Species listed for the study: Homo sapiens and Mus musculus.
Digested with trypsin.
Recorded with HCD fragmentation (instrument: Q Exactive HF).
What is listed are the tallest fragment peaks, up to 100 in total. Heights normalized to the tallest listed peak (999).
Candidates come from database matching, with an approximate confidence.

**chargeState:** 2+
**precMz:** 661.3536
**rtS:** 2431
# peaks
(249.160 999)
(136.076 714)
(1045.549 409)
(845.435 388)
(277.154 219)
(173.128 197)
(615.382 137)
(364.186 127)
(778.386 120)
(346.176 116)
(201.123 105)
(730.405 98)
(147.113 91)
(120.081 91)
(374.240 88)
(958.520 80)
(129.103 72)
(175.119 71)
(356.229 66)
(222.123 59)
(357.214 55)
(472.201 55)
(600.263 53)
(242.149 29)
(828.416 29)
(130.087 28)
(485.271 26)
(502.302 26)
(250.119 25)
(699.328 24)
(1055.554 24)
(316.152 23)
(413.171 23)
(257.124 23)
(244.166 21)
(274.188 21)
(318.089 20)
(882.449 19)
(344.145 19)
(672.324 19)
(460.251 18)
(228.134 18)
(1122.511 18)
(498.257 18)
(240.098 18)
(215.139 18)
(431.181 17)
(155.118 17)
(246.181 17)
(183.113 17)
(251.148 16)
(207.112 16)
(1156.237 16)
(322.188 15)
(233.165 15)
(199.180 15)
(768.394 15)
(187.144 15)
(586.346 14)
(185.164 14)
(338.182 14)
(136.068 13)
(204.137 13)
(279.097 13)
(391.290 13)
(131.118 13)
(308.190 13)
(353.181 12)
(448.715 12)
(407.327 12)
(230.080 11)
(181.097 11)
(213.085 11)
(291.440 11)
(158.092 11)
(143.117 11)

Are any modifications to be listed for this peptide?
Yes: deamidation on N5.

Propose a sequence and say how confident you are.
YISLN[Deamidated]DLQQVK (prob. 0.99)

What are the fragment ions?
- 147.113: y1+
- 246.181: y2+
- 374.240: y3+
- 502.302: y4+
- 615.382: y5+
- 730.405: y6+
- 845.435: y7+
- 958.520: y8+
- 1045.549: y9+
- 277.154: b2+
- 364.186: b3+
- 129.103: y1-H2O+
- 130.087: y1-NH3+
- 356.229: y3-H2O+
- 357.214: y3-NH3+
- 485.271: y4-NH3+
- 828.416: y7-NH3+
- 346.176: b3-H2O+
- 249.160: a2+
- 173.128: internal IS-CO
- 183.113: internal IS-H2O
- 201.123: internal IS
- 228.134: internal QV
- 242.149: internal LQ
- 257.124: internal QQ
- 316.152: internal SLN[Deamidated]
- 344.145: internal LN[Deamidated]D
- 472.201: internal N[Deamidated]DLQ
- 136.076: immonium Y

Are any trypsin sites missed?
No.

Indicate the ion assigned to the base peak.
At m/z 249.160 the ion is a2+, which denotes the first 2 residues (YI), charge 1+, minus CO.

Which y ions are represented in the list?
y1, y2, y3, y4, y5, y6, y7, y8 and y9.

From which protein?
Glycerophosphocholine cholinephosphodiesterase ENPP6 (ENPP6, Q6UWR7, Homo sapiens), residues 258 to 268.